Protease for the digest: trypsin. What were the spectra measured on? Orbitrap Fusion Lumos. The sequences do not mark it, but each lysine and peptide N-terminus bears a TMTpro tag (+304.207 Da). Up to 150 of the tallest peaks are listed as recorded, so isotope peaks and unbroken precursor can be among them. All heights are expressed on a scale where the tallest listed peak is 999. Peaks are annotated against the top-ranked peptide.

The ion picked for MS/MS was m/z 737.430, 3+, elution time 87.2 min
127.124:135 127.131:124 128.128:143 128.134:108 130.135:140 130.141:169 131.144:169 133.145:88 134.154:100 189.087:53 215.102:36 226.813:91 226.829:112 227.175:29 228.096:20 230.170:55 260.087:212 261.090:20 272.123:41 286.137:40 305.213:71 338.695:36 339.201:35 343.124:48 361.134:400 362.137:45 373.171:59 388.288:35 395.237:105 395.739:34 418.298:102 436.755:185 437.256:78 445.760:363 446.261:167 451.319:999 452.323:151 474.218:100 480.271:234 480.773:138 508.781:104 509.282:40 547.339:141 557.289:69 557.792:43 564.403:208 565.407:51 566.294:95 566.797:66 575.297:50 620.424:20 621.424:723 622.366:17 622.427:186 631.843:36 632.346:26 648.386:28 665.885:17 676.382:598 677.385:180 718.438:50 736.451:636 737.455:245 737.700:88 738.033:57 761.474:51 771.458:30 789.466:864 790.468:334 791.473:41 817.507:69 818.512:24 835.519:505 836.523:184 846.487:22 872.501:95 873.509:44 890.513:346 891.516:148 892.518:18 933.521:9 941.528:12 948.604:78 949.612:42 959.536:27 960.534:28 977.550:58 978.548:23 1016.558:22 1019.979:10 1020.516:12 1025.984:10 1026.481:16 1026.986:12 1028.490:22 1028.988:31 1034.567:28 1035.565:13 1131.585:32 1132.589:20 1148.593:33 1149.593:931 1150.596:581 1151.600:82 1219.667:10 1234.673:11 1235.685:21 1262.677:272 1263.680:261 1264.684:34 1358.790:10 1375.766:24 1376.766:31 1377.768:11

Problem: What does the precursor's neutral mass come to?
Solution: A neutral mass of 2209.268 Da follows from (m/z − 1.00728) × 3.

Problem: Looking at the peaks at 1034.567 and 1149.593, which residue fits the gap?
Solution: Peak-to-peak difference 115.026; matches aspartate (D), residue mass 115.027.

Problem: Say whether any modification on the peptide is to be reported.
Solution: Negative.

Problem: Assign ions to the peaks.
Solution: 127.124 -> reporter ion; 127.131 -> reporter ion; 128.128 -> reporter ion; 128.134 -> reporter ion; 130.135 -> reporter ion; 130.141 -> reporter ion; 131.144 -> reporter ion; 133.145 -> reporter ion; 134.154 -> reporter ion; 189.087 -> internal TS; 215.102 -> internal VD; 227.175 -> internal LI; 260.087 -> internal SGD; 261.090 -> internal SGD 13C; 272.123 -> internal VDG; 286.137 -> internal GDL; 305.213 -> intact tag; 361.134 -> internal TSGD; 362.137 -> internal TSGD 13C; 373.171 -> internal SGDL; 418.298 -> b1+; 451.319 -> y1+; 452.323 -> y1+ 13C; 547.339 -> b2+; 564.403 -> y2+; 565.407 -> y2+ 13C; 621.424 -> y3+; 622.427 -> y3+ 13C; 648.386 -> a3+; 676.382 -> b3+; 677.385 -> b3+ 13C; 718.438 -> y4-H2O+; 761.474 -> a4+; 771.458 -> b4-H2O+; 789.466 -> b4+; 790.468 -> b4+ 13C; 791.473 -> b4+ 13C2; 817.507 -> y5-H2O+; 818.512 -> y5-H2O+ 13C; 835.519 -> y5+; 836.523 -> y5+ 13C; 872.501 -> b5-H2O+; 873.509 -> b5-H2O+ 13C; 890.513 -> b5+; 891.516 -> b5+ 13C; 892.518 -> b5+ 13C2; 948.604 -> y6+; 949.612 -> y6+ 13C; 959.536 -> b6-H2O+; 960.534 -> b6-H2O+ 13C; 977.550 -> b6+; 978.548 -> b6+ 13C; 1016.558 -> b7-H2O+; 1034.567 -> b7+; 1035.565 -> b7+ 13C; 1131.585 -> b8-H2O+; 1132.589 -> b8-H2O+ 13C; 1149.593 -> b8+; 1150.596 -> b8+ 13C; 1151.600 -> b8+ 13C2; 1262.677 -> b9+; 1263.680 -> b9+ 13C; 1264.684 -> b9+ 13C2; 1375.766 -> b10+; 1376.766 -> b10+ 13C; 1377.768 -> b10+ 13C2

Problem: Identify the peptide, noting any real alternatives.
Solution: LEEITSGDLIVDGLK
Estimated probability: 99%

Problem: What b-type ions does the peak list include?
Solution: b1, b2, b3, b4, b5, b6, b7, b8, b9 and b10.